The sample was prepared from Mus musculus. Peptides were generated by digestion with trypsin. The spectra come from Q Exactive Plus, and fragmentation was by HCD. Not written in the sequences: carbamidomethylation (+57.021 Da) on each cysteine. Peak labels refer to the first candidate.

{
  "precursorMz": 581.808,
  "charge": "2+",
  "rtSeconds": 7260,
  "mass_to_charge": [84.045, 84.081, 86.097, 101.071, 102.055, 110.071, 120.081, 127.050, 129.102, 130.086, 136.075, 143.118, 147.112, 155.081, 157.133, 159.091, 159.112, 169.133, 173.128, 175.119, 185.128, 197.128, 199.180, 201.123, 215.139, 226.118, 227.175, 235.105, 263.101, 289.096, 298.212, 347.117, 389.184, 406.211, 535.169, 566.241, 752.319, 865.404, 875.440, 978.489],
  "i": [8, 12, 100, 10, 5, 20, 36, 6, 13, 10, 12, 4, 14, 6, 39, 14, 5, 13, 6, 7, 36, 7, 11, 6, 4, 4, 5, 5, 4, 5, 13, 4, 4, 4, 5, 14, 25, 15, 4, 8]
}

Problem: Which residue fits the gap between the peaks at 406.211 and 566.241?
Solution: Here the gap is 160.030, a match for cysteine (C) with carbamidomethylation with its residue mass of 160.031.

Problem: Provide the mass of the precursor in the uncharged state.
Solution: First m/z − 1.00728, then × 2: 1161.601 Da.

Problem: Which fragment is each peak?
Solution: y1 at 147.112, y3 at 406.211, y4 at 566.241, y5 at 752.319, y6 at 865.404, y7 at 978.489, b2 at 185.128, b3 at 298.212, y1-H2O at 129.102, y1-NH3 at 130.086, y3-NH3 at 389.184, a2 at 157.133, int LL-CO at 199.180, int LL at 227.175, int CQ at 289.096, int WC at 347.117, Imm-Q-NH3 at 84.045, Imm-K-NH3 at 84.081, Imm-L/I at 86.097, Imm-Q at 101.071, Imm-W at 159.091

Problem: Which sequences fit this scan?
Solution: ALLLWCQMK [confident, 99%]

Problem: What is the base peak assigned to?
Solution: m/z 86.097: Imm-L/I, the immonium ion of leucine or isoleucine.